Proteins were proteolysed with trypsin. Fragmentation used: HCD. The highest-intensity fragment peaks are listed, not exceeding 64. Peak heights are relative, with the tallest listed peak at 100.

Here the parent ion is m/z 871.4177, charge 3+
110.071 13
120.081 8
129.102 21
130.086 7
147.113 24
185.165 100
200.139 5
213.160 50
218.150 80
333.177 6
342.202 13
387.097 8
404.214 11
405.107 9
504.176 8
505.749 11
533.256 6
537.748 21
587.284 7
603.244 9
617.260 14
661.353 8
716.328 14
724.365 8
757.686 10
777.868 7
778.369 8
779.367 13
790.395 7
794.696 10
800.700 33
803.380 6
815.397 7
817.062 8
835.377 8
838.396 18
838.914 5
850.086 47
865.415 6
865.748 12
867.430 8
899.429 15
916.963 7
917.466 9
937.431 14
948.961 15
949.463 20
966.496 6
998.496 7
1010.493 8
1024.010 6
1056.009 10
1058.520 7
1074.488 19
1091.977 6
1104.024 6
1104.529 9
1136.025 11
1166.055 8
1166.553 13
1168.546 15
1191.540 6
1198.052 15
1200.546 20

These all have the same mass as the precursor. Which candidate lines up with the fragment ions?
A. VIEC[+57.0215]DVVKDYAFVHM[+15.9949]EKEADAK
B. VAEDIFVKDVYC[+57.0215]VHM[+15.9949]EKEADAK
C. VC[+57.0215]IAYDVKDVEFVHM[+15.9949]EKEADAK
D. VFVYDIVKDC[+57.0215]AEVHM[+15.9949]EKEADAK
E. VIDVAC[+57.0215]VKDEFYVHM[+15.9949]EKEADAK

A
The counts of b and y ions that match are 26 for A, 13 for B, 14 for C, 13 for D and 15 for E.

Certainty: 99%
Ion assignments:
imm. H	110.071
imm. F	120.081
y(1)-H2O	129.102
y(1)-NH3	130.086
y(1)	147.113
a(2)	185.165
y(2)-H2O	200.139
b(2)	213.160
y(2)	218.150
y(3)	333.177
b(3)	342.202
int. EC[+57.0215]D-H2O	387.097
y(4)	404.214
int. EC[+57.0215]D	405.107
int. EC[+57.0215]DV	504.176
y(9)-CH4SO(2+)	505.749
y(5)	533.256
y(9)(2+)	537.748
y(10)(2+)	587.284
b(5)	617.260
y(6)	661.353
b(6)	716.328
y(19)(3+)	757.686
y(13)(2+)	777.868
y(13)(2+) M+1	778.369
y(7)	790.395
y(20)(3+)	800.700
y(14)-CH4SO(2+)	803.380
b(7)	815.397
y(14)(2+)	835.377
y(21)(3+)	838.396
parent-CH4SO(3+)	850.086
parent-H2O(3+)	865.415
parent-NH3(3+)	865.748
y(15)-CH4SO(2+)	867.430
y(15)(2+)	899.429
y(16)-CH4SO(2+)	916.963
y(16)-CH4SO(2+) M+1	917.466
y(8)	937.431
y(16)(2+)	948.961
y(16)(2+) M+1	949.463
y(17)-CH4SO(2+)	966.496
y(17)(2+)	998.496
y(9)-CH4SO	1010.493
y(18)-CH4SO(2+)	1024.010
y(18)(2+)	1056.009
b(9)	1058.520
y(9)	1074.488
y(19)-CH4SO(2+)	1104.024
y(19)-CH4SO(2+) M+1	1104.529
y(19)(2+)	1136.025
y(20)-CH4SO(2+)	1168.546
y(20)-H2O(2+)	1191.540
b(20)(2+)	1198.052
y(20)(2+)	1200.546